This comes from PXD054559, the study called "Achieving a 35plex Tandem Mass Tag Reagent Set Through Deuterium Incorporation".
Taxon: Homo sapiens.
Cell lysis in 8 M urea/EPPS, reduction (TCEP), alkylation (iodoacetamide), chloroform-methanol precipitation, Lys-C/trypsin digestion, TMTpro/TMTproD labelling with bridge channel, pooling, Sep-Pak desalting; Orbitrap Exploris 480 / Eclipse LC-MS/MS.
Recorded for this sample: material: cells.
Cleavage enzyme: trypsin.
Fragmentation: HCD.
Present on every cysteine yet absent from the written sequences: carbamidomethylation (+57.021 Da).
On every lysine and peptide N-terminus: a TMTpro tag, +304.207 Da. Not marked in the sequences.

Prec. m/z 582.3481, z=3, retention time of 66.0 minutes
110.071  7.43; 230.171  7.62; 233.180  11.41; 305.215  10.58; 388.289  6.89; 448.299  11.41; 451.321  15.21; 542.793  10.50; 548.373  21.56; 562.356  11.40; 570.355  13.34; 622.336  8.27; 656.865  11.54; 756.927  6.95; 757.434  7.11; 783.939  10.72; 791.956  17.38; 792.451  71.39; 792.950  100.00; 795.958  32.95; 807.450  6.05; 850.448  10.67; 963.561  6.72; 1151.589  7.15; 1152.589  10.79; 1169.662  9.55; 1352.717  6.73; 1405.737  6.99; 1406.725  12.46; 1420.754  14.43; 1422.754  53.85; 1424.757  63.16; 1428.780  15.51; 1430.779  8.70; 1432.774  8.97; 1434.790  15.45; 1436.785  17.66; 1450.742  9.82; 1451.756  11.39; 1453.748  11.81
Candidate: unassigned